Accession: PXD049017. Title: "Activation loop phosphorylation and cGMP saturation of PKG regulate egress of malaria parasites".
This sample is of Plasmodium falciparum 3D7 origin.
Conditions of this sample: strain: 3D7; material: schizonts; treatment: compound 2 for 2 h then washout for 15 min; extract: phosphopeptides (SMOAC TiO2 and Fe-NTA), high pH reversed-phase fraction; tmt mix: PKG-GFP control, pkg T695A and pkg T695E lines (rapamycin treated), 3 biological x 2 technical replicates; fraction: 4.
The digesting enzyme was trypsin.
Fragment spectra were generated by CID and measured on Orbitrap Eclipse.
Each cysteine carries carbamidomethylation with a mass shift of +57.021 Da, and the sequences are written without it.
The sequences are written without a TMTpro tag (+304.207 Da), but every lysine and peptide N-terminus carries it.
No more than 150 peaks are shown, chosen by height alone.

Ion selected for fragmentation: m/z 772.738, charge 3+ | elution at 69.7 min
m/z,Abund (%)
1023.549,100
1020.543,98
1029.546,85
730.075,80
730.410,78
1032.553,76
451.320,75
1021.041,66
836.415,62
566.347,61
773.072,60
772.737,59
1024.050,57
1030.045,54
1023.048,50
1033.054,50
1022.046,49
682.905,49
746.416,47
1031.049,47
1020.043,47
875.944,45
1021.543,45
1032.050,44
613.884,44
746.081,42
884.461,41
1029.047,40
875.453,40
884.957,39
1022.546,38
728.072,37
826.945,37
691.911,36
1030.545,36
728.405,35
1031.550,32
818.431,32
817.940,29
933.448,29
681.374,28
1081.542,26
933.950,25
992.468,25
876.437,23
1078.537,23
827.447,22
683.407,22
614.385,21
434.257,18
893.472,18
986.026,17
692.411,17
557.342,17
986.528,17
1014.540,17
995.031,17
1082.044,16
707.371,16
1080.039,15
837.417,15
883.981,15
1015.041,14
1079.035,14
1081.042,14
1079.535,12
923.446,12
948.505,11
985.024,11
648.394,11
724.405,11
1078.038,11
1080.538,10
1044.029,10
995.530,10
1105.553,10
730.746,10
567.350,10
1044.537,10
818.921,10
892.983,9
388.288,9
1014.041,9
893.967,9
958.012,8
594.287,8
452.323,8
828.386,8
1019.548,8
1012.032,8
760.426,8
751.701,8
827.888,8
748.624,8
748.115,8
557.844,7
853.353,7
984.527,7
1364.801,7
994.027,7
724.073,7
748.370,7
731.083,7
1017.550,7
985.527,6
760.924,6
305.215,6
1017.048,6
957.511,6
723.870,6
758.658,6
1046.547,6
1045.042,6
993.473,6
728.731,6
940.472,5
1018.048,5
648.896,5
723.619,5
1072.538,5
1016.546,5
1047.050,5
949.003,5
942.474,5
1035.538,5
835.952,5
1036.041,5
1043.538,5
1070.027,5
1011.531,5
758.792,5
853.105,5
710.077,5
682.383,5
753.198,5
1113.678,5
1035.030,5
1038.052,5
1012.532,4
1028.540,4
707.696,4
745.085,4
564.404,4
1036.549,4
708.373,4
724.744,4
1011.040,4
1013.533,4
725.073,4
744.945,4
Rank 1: ECLESS(ph)LKDDK (98%)
Modifications: phosphorylation on S6
Matched intensity: 27%
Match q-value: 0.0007
From protein: Vacuolar protein sorting-associated protein 9, putative (PF3D7_0815800, Q8IAZ5)
Labelled peaks:
* 305.215 = tag ion
* 434.257 = b1+
* 451.320 = y1+
* 452.323 = y1+ isotope
* 557.342 = y4++
* 557.844 = y4++ isotope
* 566.347 = y2+
* 567.350 = y2+ isotope
* 594.287 = b2+
* 613.884 = y5++
* 614.385 = y5++ isotope
* 648.394 = y6-H3PO4++
* 648.896 = y6-H3PO4++ isotope
* 681.374 = y3+
* 682.383 = y3+ isotope
* 691.911 = y7-H3PO4++
* 692.411 = y7-H3PO4++ isotope
* 707.371 = b3+
* 708.373 = b3+ isotope
* 772.737 = p+++
* 773.072 = p+++ isotope
* 826.945 = b9-H3PO4++
* 827.447 = b9-H3PO4++ isotope
* 836.415 = b4+
* 837.417 = b4+ isotope
* 884.461 = b10-H3PO4++
* 884.957 = b10-H3PO4++ isotope
* 892.983 = y10-H3PO4++
* 923.446 = b5+
* 933.448 = b10++
* 933.950 = b10++ isotope
* 992.468 = b6-H3PO4+
* 993.473 = b6-H3PO4+ isotope
* 1105.553 = b7-H3PO4+
* 1113.678 = y4+